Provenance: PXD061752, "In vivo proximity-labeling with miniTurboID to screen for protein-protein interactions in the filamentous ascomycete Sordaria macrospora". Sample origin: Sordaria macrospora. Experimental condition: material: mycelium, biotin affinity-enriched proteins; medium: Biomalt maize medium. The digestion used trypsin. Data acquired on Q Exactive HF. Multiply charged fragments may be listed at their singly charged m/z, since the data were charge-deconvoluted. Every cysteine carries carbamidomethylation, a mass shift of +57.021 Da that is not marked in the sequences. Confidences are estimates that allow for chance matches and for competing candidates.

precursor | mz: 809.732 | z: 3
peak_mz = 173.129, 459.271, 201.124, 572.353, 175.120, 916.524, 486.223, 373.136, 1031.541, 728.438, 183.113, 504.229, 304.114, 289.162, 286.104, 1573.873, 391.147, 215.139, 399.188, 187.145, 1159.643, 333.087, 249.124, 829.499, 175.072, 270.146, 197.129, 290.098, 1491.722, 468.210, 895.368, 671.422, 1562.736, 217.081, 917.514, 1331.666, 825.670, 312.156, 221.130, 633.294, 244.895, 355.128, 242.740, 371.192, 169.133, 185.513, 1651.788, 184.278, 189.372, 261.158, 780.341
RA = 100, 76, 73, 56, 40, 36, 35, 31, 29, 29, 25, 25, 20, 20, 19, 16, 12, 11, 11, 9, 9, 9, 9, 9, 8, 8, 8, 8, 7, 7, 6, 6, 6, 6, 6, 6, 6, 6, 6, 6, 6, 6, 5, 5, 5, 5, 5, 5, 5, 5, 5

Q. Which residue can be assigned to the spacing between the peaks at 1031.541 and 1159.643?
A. Measured gap 128.102 versus residue mass 128.095: a match to lysine (K).

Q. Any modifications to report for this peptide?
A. No, there is none to report.

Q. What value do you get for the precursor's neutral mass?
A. 2426.174 Da, from (m/z − 1.00728) × 3.

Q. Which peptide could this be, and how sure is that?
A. ISSDTIFTACGDKDSTGVIGINR (prob. 99%)

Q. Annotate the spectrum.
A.
- 173.129: a2
- 175.072: internal SS
- 175.120: y1
- 183.113: b2-H2O
- 187.145: internal TI-CO
- 197.129: internal TI-H2O
- 201.124: b2
- 215.139: internal TI
- 217.081: internal DT
- 221.130: internal FT-CO
- 249.124: internal FT
- 261.158: internal IF
- 270.146: b3-H2O
- 286.104: internal SDT-H2O
- 289.162: y2
- 290.098: internal SSD
- 304.114: internal SDT
- 333.087: internal CGD
- 391.147: internal SSDT
- 459.271: y4
- 486.223: b5-H2O
- 504.229: b5
- 572.353: y5
- 671.422: y6
- 728.438: y7
- 829.499: y8
- 916.524: y9
- 1031.541: y10
- 1159.643: y11
- 1491.722: y14
- 1562.736: y15

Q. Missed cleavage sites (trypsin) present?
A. 1 skipped, after K13.

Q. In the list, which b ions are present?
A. b2 and b5.